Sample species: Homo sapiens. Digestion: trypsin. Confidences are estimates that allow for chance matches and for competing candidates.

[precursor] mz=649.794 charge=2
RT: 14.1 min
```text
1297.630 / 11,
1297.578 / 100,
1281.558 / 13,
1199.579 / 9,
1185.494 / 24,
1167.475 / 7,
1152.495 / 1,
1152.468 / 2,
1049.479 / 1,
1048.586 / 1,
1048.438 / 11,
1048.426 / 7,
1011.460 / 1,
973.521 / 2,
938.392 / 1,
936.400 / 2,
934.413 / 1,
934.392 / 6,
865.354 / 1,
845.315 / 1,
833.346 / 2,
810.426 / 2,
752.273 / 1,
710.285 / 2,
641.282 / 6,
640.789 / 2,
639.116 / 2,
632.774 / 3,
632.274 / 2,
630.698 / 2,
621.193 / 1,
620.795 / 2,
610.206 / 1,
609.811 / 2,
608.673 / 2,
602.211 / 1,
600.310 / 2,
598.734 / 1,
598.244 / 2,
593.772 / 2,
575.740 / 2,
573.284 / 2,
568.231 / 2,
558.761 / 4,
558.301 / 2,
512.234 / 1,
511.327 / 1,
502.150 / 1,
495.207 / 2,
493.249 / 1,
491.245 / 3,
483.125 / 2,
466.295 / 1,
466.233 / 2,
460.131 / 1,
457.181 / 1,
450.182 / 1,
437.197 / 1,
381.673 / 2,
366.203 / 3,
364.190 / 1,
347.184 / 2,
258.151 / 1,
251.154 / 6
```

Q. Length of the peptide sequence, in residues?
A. Its length is 11 residues.

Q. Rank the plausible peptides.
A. LHNTY(+79.97)VGASEK
Estimated confidence: 99%

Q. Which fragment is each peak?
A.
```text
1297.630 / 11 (?),
1297.578 / 100 (?),
1281.558 / 13 (?),
1199.579 / 9 (?),
1185.494 / 24 (y10),
1167.475 / 7 (y10-H2O),
1152.495 / 1 (?),
1152.468 / 2 (b10),
1049.479 / 1 (?),
1048.586 / 1 (?),
1048.438 / 11 (y9),
1048.426 / 7 (?),
1011.460 / 1 (?),
973.521 / 2 (?),
938.392 / 1 (?),
936.400 / 2 (b8),
934.413 / 1 (?),
934.392 / 6 (y8),
865.354 / 1 (b7),
845.315 / 1 (?),
833.346 / 2 (y7),
810.426 / 2 (?),
752.273 / 1 (?),
710.285 / 2 (?),
641.282 / 6 (precursor-NH3 2+),
640.789 / 2 (precursor-H2O 2+),
639.116 / 2 (?),
632.774 / 3 (?),
632.274 / 2 (?),
630.698 / 2 (?),
621.193 / 1 (?),
620.795 / 2 (?),
610.206 / 1 (?),
609.811 / 2 (?),
608.673 / 2 (?),
602.211 / 1 (?),
600.310 / 2 (?),
598.734 / 1 (?),
598.244 / 2 (?),
593.772 / 2 (?),
575.740 / 2 (?),
573.284 / 2 (y6-NH3),
568.231 / 2 (b10-NH3 2+),
558.761 / 4 (?),
558.301 / 2 (?),
512.234 / 1 (?),
511.327 / 1 (?),
502.150 / 1 (?),
495.207 / 2 (?),
493.249 / 1 (?),
491.245 / 3 (y5),
483.125 / 2 (?),
466.295 / 1 (?),
466.233 / 2 (b4),
460.131 / 1 (?),
457.181 / 1 (?),
450.182 / 1 (?),
437.197 / 1 (?),
381.673 / 2 (?),
366.203 / 3 (?),
364.190 / 1 (?),
347.184 / 2 (b3-H2O),
258.151 / 1 (?),
251.154 / 6 (b2)
```

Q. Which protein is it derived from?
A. Tyrosine-protein phosphatase non-receptor type 13 (PTPN13, Q12923), residues 750 to 760.